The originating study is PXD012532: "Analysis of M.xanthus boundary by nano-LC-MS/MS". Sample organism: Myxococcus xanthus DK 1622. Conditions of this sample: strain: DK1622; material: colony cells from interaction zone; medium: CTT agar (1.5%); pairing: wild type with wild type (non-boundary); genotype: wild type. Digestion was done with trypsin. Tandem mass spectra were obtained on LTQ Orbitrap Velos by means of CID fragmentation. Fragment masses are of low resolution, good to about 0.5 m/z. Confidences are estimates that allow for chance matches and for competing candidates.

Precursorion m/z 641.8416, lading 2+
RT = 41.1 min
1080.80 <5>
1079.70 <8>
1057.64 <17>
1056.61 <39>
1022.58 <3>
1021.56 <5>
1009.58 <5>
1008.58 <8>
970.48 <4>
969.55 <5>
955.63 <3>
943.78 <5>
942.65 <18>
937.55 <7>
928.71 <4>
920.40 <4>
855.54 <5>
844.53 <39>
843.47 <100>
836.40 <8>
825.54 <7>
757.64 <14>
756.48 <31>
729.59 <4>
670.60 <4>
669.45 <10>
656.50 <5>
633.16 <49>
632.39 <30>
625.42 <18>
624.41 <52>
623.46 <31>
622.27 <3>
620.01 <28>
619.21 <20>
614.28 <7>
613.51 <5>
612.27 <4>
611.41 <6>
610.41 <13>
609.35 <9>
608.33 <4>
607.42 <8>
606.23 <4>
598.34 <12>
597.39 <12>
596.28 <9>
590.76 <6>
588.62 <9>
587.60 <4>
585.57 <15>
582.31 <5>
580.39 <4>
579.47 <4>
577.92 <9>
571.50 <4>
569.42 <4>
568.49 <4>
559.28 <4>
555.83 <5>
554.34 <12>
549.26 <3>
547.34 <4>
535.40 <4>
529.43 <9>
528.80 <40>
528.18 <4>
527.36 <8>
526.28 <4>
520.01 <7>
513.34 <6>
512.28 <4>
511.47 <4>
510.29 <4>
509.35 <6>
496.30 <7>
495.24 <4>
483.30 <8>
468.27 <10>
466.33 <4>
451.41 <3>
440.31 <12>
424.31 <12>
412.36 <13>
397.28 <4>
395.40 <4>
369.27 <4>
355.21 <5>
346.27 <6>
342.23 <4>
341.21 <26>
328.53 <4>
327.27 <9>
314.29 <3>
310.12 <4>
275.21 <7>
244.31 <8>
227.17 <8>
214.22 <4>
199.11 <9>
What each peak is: {"a2": 199.11, "b2": 227.17, "y3": 275.21, "b3": 341.21, "y4": 346.27, "a4": 412.36, "b4": 440.31, "y5-NH3": 466.33, "y5": 483.30, "b5-H2O": 509.35, "b5": 527.36, "y11^2": 528.80, "y6": 554.34, "y12^2": 585.57, "b6-NH3": 597.39, "precursor-H2O^2": 633.16, "y7": 669.45, "y7 13C": 670.60, "b7": 729.59, "y8": 756.48, "y8 13C": 757.64, "y9-H2O": 825.54, "y9": 843.47, "y9 13C": 844.53, "b9": 937.55, "y10": 942.65, "y10 13C": 943.78, "b10": 1008.58, "b10 13C": 1009.58, "y11": 1056.61, "y11 13C": 1057.64, "b11": 1079.70, "b11 13C": 1080.80}
Leading candidate: IINVSSDAHAAGK 99%
Formula: C54H91N17O19 | Mass error: +0.7 ppm | Matched intensity: 52% | Bonds covered: 11 of 12 | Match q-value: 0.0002 | Source protein: Oxidoreductase, short chain dehydrogenase/reductase family (MXAN_0865, Q1DDZ7) | Organism: Myxococcus xanthus | Stretches of unproven order: G12-K13